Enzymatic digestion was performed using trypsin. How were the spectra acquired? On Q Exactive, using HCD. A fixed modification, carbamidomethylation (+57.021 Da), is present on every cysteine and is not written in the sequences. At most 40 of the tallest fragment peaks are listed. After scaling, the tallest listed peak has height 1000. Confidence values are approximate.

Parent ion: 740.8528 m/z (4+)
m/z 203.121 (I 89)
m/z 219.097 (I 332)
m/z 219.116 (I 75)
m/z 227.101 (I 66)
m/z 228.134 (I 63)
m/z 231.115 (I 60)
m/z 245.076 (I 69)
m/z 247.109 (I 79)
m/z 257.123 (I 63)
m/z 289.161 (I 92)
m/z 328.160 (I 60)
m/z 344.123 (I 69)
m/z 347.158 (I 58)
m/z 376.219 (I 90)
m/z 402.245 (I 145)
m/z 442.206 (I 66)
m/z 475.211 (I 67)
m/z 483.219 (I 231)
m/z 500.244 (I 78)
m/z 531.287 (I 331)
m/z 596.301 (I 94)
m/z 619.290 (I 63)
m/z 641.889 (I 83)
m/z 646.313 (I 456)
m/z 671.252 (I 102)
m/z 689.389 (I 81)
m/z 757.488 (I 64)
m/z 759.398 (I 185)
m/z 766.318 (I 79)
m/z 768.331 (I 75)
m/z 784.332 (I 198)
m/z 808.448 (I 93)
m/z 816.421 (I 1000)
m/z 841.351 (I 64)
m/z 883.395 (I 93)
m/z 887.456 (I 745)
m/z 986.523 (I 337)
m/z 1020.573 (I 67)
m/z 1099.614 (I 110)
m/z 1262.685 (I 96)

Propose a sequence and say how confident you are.
1. M(+15.99)VTYCLVAGGTGPMDEYLVAGIDEINR (near certain)

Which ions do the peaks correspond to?
219.116 a2 | 228.134 internal IN | 245.076 internal DE | 247.109 b2 | 289.161 y2 | 376.219 internal YLV | 402.245 y3 | 531.287 y4 | 646.313 y5 | 671.252 b5 | 759.398 y6 | 766.318 b6-H2O | 784.332 b6 | 816.421 y7 | 883.395 b7 | 887.456 y8 | 986.523 y9 | 1099.614 y10